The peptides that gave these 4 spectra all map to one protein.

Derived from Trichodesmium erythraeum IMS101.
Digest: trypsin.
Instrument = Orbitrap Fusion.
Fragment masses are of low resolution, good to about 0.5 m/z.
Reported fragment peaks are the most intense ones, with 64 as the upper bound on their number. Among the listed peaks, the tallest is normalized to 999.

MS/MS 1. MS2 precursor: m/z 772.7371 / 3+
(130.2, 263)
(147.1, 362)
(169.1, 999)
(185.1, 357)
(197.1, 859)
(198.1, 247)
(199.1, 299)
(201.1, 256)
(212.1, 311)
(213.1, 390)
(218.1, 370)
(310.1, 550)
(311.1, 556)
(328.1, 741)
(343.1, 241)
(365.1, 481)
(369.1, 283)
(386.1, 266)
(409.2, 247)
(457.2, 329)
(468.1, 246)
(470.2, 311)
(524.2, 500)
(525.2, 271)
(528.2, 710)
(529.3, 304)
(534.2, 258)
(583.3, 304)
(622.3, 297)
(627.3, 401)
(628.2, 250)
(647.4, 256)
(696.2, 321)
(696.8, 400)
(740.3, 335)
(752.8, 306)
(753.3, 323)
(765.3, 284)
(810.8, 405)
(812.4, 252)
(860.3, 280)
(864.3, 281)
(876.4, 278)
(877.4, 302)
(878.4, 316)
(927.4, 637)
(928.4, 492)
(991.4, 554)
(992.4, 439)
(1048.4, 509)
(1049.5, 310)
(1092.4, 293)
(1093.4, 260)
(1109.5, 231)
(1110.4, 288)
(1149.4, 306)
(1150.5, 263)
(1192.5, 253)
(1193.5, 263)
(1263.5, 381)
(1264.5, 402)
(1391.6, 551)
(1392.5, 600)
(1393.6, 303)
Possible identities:
- SSNPVIVDIGANTGNHLVYFAK | 99%
Explained peaks:
(130.2, 263) [unassigned]
(147.1, 362) [y1]
(169.1, 999) [unassigned]
(185.1, 357) [unassigned]
(197.1, 859) [unassigned]
(198.1, 247) [unassigned]
(199.1, 299) [unassigned]
(201.1, 256) [y2-NH3]
(212.1, 311) [unassigned]
(213.1, 390) [unassigned]
(218.1, 370) [y2]
(310.1, 550) [unassigned]
(311.1, 556) [unassigned]
(328.1, 741) [unassigned]
(343.1, 241) [unassigned]
(365.1, 481) [y3]
(369.1, 283) [b4-NH3]
(386.1, 266) [b4]
(409.2, 247) [unassigned]
(457.2, 329) [unassigned]
(468.1, 246) [b5-NH3]
(470.2, 311) [unassigned]
(524.2, 500) [unassigned]
(525.2, 271) [unassigned]
(528.2, 710) [y4]
(529.3, 304) [y4 M+1]
(534.2, 258) [unassigned]
(583.3, 304) [unassigned]
(622.3, 297) [unassigned]
(627.3, 401) [y5]
(628.2, 250) [unassigned]
(647.4, 256) [unassigned]
(696.2, 321) [unassigned]
(696.8, 400) [y13++]
(740.3, 335) [y6]
(752.8, 306) [unassigned]
(753.3, 323) [y14++]
(765.3, 284) [unassigned]
(810.8, 405) [y15++]
(812.4, 252) [b8]
(860.3, 280) [y7-NH3 or y16++]
(864.3, 281) [unassigned]
(876.4, 278) [unassigned]
(877.4, 302) [y7]
(878.4, 316) [unassigned]
(927.4, 637) [unassigned]
(928.4, 492) [unassigned]
(991.4, 554) [y8]
(992.4, 439) [y8 M+1]
(1048.4, 509) [y9]
(1049.5, 310) [y9 M+1]
(1092.4, 293) [unassigned]
(1093.4, 260) [unassigned]
(1109.5, 231) [unassigned]
(1110.4, 288) [unassigned]
(1149.4, 306) [y10]
(1150.5, 263) [y10 M+1]
(1192.5, 253) [unassigned]
(1193.5, 263) [unassigned]
(1263.5, 381) [y11]
(1264.5, 402) [unassigned]
(1391.6, 551) [y13]
(1392.5, 600) [y13 M+1]
(1393.6, 303) [unassigned]

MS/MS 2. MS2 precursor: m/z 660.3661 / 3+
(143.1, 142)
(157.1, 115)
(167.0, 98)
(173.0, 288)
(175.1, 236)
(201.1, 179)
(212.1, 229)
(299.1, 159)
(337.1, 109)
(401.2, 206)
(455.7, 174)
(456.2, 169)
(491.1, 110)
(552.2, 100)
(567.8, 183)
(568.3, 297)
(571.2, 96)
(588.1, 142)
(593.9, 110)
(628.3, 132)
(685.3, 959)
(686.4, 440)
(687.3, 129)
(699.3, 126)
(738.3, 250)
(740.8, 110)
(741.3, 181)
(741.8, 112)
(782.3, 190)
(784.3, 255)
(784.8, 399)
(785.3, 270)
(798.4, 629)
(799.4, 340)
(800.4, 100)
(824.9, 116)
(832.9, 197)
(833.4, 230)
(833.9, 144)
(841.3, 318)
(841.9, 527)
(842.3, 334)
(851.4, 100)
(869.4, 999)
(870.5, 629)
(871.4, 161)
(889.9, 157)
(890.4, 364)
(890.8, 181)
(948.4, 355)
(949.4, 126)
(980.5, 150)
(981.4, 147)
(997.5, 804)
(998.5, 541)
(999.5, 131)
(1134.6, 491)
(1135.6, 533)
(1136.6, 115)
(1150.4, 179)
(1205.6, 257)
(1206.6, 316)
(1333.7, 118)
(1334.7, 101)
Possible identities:
- ISPNSFQAHQAIGNLLIR | 99%
Explained peaks:
(143.1, 142) [unassigned]
(157.1, 115) [y1-H2O]
(167.0, 98) [unassigned]
(173.0, 288) [a2]
(175.1, 236) [y1]
(201.1, 179) [b2 or y3++]
(212.1, 229) [unassigned]
(299.1, 159) [unassigned]
(337.1, 109) [unassigned]
(401.2, 206) [y3]
(455.7, 174) [unassigned]
(456.2, 169) [unassigned]
(491.1, 110) [unassigned]
(552.2, 100) [unassigned]
(567.8, 183) [unassigned]
(568.3, 297) [y10++]
(571.2, 96) [unassigned]
(588.1, 142) [unassigned]
(593.9, 110) [y16+++]
(628.3, 132) [y5]
(685.3, 959) [y6]
(686.4, 440) [y6 M+1]
(687.3, 129) [unassigned]
(699.3, 126) [unassigned]
(738.3, 250) [unassigned]
(740.8, 110) [unassigned]
(741.3, 181) [y13++]
(741.8, 112) [unassigned]
(782.3, 190) [unassigned]
(784.3, 255) [unassigned]
(784.8, 399) [y14++]
(785.3, 270) [unassigned]
(798.4, 629) [y7]
(799.4, 340) [y7 M+1]
(800.4, 100) [unassigned]
(824.9, 116) [unassigned]
(832.9, 197) [unassigned]
(833.4, 230) [unassigned]
(833.9, 144) [unassigned]
(841.3, 318) [unassigned]
(841.9, 527) [y15++]
(842.3, 334) [unassigned]
(851.4, 100) [y8-H2O]
(869.4, 999) [y8]
(870.5, 629) [y8 M+1]
(871.4, 161) [unassigned]
(889.9, 157) [unassigned]
(890.4, 364) [y16++]
(890.8, 181) [unassigned]
(948.4, 355) [unassigned]
(949.4, 126) [unassigned]
(980.5, 150) [y9-NH3]
(981.4, 147) [unassigned]
(997.5, 804) [y9]
(998.5, 541) [y9 M+1]
(999.5, 131) [unassigned]
(1134.6, 491) [y10]
(1135.6, 533) [unassigned]
(1136.6, 115) [unassigned]
(1150.4, 179) [unassigned]
(1205.6, 257) [y11]
(1206.6, 316) [unassigned]
(1333.7, 118) [y12]
(1334.7, 101) [y12 M+1]

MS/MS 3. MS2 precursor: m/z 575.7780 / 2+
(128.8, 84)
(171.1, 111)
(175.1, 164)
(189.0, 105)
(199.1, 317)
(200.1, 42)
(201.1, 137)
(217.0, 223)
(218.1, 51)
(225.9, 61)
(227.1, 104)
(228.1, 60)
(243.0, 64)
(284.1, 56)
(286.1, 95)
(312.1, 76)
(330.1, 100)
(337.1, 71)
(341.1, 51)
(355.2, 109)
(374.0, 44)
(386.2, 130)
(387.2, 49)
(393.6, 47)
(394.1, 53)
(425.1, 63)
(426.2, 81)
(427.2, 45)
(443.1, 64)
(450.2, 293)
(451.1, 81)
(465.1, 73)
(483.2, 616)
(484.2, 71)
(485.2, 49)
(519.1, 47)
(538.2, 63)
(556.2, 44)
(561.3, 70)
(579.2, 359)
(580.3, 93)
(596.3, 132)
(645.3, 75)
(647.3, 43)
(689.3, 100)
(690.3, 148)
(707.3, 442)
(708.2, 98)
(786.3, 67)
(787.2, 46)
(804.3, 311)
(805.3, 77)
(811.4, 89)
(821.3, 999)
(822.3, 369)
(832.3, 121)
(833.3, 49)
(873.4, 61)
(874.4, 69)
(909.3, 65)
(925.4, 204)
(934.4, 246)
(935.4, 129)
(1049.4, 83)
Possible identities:
- TDINQEFQR | 99%
Explained peaks:
(128.8, 84) [unassigned]
(171.1, 111) [unassigned]
(175.1, 164) [y1]
(189.0, 105) [a2]
(199.1, 317) [b2-H2O]
(200.1, 42) [unassigned]
(201.1, 137) [unassigned]
(217.0, 223) [b2]
(218.1, 51) [unassigned]
(225.9, 61) [unassigned]
(227.1, 104) [unassigned]
(228.1, 60) [unassigned]
(243.0, 64) [unassigned]
(284.1, 56) [unassigned]
(286.1, 95) [y2-NH3]
(312.1, 76) [b3-H2O]
(330.1, 100) [b3]
(337.1, 71) [unassigned]
(341.1, 51) [unassigned]
(355.2, 109) [unassigned]
(374.0, 44) [unassigned]
(386.2, 130) [unassigned]
(387.2, 49) [unassigned]
(393.6, 47) [unassigned]
(394.1, 53) [unassigned]
(425.1, 63) [unassigned]
(426.2, 81) [b4-H2O]
(427.2, 45) [unassigned]
(443.1, 64) [unassigned]
(450.2, 293) [y3]
(451.1, 81) [y3 M+1]
(465.1, 73) [unassigned]
(483.2, 616) [unassigned]
(484.2, 71) [unassigned]
(485.2, 49) [unassigned]
(519.1, 47) [unassigned]
(538.2, 63) [unassigned]
(556.2, 44) [unassigned]
(561.3, 70) [y4-H2O]
(579.2, 359) [y4]
(580.3, 93) [y4 M+1]
(596.3, 132) [unassigned]
(645.3, 75) [unassigned]
(647.3, 43) [unassigned]
(689.3, 100) [y5-H2O]
(690.3, 148) [y5-NH3]
(707.3, 442) [y5]
(708.2, 98) [y5 M+1]
(786.3, 67) [unassigned]
(787.2, 46) [unassigned]
(804.3, 311) [y6-NH3]
(805.3, 77) [y6-NH3 M+1]
(811.4, 89) [unassigned]
(821.3, 999) [y6]
(822.3, 369) [y6 M+1]
(832.3, 121) [unassigned]
(833.3, 49) [unassigned]
(873.4, 61) [unassigned]
(874.4, 69) [unassigned]
(909.3, 65) [unassigned]
(925.4, 204) [unassigned]
(934.4, 246) [y7]
(935.4, 129) [y7 M+1]
(1049.4, 83) [y8]

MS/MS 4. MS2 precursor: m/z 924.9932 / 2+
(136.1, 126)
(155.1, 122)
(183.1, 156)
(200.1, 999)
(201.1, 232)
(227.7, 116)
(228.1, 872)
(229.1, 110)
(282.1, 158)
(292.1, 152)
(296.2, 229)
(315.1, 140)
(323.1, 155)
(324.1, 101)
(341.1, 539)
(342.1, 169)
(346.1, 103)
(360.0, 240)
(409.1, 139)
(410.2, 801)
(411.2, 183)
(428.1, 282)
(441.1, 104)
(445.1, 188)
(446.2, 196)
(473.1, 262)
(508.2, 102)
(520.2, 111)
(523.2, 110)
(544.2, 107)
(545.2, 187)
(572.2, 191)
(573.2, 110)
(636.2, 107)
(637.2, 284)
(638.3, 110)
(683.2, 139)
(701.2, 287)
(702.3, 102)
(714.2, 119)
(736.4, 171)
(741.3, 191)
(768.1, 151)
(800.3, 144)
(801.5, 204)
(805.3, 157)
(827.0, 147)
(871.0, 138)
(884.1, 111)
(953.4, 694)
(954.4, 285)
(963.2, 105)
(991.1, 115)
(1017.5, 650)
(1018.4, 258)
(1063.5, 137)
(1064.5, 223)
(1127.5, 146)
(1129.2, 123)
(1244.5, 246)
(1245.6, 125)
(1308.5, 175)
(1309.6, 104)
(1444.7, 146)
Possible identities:
- NLISIYQPDM[Oxidation]LVEVAK | 99%
Explained peaks:
(136.1, 126) [immonium Y]
(155.1, 122) [unassigned]
(183.1, 156) [unassigned]
(200.1, 999) [a2]
(201.1, 232) [unassigned]
(227.7, 116) [unassigned]
(228.1, 872) [b2]
(229.1, 110) [unassigned]
(282.1, 158) [unassigned]
(292.1, 152) [unassigned]
(296.2, 229) [unassigned]
(315.1, 140) [unassigned]
(323.1, 155) [b3-H2O]
(324.1, 101) [unassigned]
(341.1, 539) [b3]
(342.1, 169) [unassigned]
(346.1, 103) [unassigned]
(360.0, 240) [unassigned]
(409.1, 139) [unassigned]
(410.2, 801) [b4-H2O]
(411.2, 183) [unassigned]
(428.1, 282) [b4]
(441.1, 104) [unassigned]
(445.1, 188) [unassigned]
(446.2, 196) [y4]
(473.1, 262) [unassigned]
(508.2, 102) [unassigned]
(520.2, 111) [unassigned]
(523.2, 110) [b5-H2O]
(544.2, 107) [unassigned]
(545.2, 187) [y5]
(572.2, 191) [unassigned]
(573.2, 110) [unassigned]
(636.2, 107) [unassigned]
(637.2, 284) [unassigned]
(638.3, 110) [unassigned]
(683.2, 139) [unassigned]
(701.2, 287) [unassigned]
(702.3, 102) [unassigned]
(714.2, 119) [unassigned]
(736.4, 171) [unassigned]
(741.3, 191) [unassigned]
(768.1, 151) [unassigned]
(800.3, 144) [unassigned]
(801.5, 204) [unassigned]
(805.3, 157) [y7]
(827.0, 147) [unassigned]
(871.0, 138) [unassigned]
(884.1, 111) [unassigned]
(953.4, 694) [unassigned]
(954.4, 285) [unassigned]
(963.2, 105) [unassigned]
(991.1, 115) [unassigned]
(1017.5, 650) [y9]
(1018.4, 258) [y9 M+1]
(1063.5, 137) [unassigned]
(1064.5, 223) [unassigned]
(1127.5, 146) [y10-H2O]
(1129.2, 123) [unassigned]
(1244.5, 246) [unassigned]
(1245.6, 125) [unassigned]
(1308.5, 175) [y11]
(1309.6, 104) [y11 M+1]
(1444.7, 146) [unassigned]

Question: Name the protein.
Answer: Methyltransferase FkbM family (Tery_1251, Q116H8).

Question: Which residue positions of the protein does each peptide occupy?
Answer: TDINQEFQR (2-10), ISPNSFQAHQAIGNLLIR (136-153), SSNPVIVDIGANTGNHLVYFAK (238-259), NLISIYQPDMLVEVAK (365-380).

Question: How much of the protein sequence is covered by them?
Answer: Coverage 16% (65/415 residues).